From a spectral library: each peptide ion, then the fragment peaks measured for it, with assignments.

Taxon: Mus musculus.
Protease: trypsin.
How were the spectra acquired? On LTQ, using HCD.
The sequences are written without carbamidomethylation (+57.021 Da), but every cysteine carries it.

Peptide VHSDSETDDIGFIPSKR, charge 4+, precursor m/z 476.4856
```
130.050: 4,
130.086: 3,
166.061: 7,
171.076: 3,
175.107: 2,
175.119: 12 y1,
177.102: 8 internal-GF-CO,
185.055: 2 internal-SD-H2O,
185.092: 3 internal-PS,
189.086: 2 internal-SE-CO,
199.071: 4 internal-SE-H2O,
201.123: 17 internal-DI-CO,
203.066: 2 internal-SD,
205.097: 8 internal-GF,
209.139: 3 a2,
217.081: 7 internal-SE,
220.107: 7,
225.097: 3 internal-HS,
229.118: 4 internal-DI,
231.061: 4 internal-DD,
233.164: 3,
237.134: 23 b2,
244.152: 14 y4^2,
273.159: 2,
286.139: 4 internal-DIG,
300.694: 5 y5^2,
318.180: 6 internal-IGF,
319.131: 2 b6-H2O^2,
324.166: 4 b3,
332.108: 10 internal-DSE,
340.124: 3 internal-HSD,
355.658: 2,
369.655: 2 b7-H2O^2,
390.245: 7 y3,
401.166: 4 internal-DDIG,
402.739: 18 y7^2,
433.207: 2 internal-DIGF,
439.192: 9 b4,
459.281: 8 y8^2,
469.286: 2 y4-H2O,
470.270: 7 y4-NH3,
484.682: 3 b9-H2O^2,
487.297: 100 y4,
508.214: 12 b5-H2O,
516.794: 5 y9^2,
526.224: 12 b5,
548.234: 2,
556.197: 2,
569.735: 2 b11-H2O^2,
574.307: 5 y10^2,
600.381: 18 y5,
624.829: 3 y11^2,
627.270: 3 a6,
637.256: 9 b6-H2O,
655.266: 15 b6,
738.303: 4 b7-H2O,
747.449: 8 y6,
804.470: 36 y7,
871.342: 2 b8,
917.556: 2 y8,
950.348: 2,
968.356: 7 b9-H2O,
986.368: 6 b9,
1138.461: 6 b11-H2O
```
Assignment confidence: very strong

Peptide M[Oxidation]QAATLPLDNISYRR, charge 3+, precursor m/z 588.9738
```
130.086: 4,
136.076: 12 imm Y,
147.112: 6,
165.069: 49,
175.119: 18 y1,
183.149: 5,
187.144: 4,
195.076: 6,
212.103: 12 b2-CH4SO,
226.118: 6 internal-AAT-H2O,
227.102: 7,
238.082: 12,
244.092: 5,
244.129: 10 internal-AAT,
259.074: 15 b2-NH3,
270.108: 10,
276.101: 29 b2,
283.140: 11 b3-CH4SO,
326.170: 10 internal-PLD,
337.149: 5,
347.138: 23 b3,
367.161: 7,
404.724: 58 y6^2,
418.208: 6,
454.229: 11,
507.576: 5,
507.911: 6,
555.960: 5,
558.793: 12 y9-NH3^2,
561.964: 5,
563.261: 4,
564.289: 6 y4-NH3,
567.306: 88 y9^2,
577.294: 9,
581.315: 5 y4,
591.287: 10,
615.277: 5 b6-NH3,
615.335: 4 y10-NH3^2,
623.848: 28 y10^2,
674.371: 50 y11^2,
680.390: 6,
686.313: 8,
700.886: 7 y12-H2O^2,
709.890: 84 y12^2,
712.333: 7 b7-NH3,
712.836: 10,
736.404: 6 y13-H2O^2,
745.408: 100 y13^2,
760.860: 13,
761.362: 14,
791.414: 5 y6-NH3,
800.924: 23 y14-NH3^2,
808.441: 14 y6,
809.439: 14 y14^2,
814.430: 15,
819.288: 6,
827.458: 7,
828.462: 8,
835.407: 23,
906.443: 14 y7-NH3,
917.474: 11,
977.505: 5,
1116.578: 18 y9-NH3,
1133.605: 12 y9
```
Assignment confidence: very strong